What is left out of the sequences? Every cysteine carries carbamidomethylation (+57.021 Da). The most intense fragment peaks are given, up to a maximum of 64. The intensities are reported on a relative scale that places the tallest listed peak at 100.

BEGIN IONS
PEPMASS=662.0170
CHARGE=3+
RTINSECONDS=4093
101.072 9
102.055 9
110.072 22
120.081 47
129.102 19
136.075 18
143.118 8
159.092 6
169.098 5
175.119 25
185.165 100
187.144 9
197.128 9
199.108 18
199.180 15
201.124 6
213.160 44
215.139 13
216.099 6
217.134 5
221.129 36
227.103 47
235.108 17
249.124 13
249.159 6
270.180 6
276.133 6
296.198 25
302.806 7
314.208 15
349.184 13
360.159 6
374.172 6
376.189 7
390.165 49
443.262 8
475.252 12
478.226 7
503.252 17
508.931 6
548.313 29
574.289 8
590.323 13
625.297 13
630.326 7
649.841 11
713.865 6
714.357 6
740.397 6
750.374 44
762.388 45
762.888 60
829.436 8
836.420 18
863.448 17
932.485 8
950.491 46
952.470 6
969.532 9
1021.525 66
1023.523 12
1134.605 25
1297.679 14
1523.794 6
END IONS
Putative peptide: VLTFPEYIASLSDSGTKR
Probability: 99%
Other possibilities: none in contention
Modified residues: none | Explained intensity: 75% | Bond coverage: 12 of 17 | Stretches of unproven order: V1-L2, S12-D13, S14-K17
Fragment assignments:
175.12 y1+
548.31 y5+
750.37 y7+
863.45 y8+
950.49 y9+
1021.53 y10+
1134.61 y11+
1297.68 y12+
713.87 y13++
762.39 y14++
213.16 b2+
314.21 b3+
932.49 y9-H2O+
296.20 b3-H2O+
443.26 b4-H2O+
185.17 a2+
187.14 internal LT-CO
197.13 internal LT-H2O
199.11 internal PE-CO
201.12 internal SL
215.14 internal LT
221.13 internal TF-CO
227.10 internal PE
249.12 internal TF
374.17 internal FPE
390.17 internal PEY
503.25 internal PEYI
574.29 internal PEYIA
102.06 imm. E
120.08 imm. F
136.08 imm. Y
762.89 y14++ isotope

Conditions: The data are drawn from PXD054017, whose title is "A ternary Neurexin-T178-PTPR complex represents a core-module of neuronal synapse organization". The study's record names Mus musculus and Rattus norvegicus. Digestion: trypsin.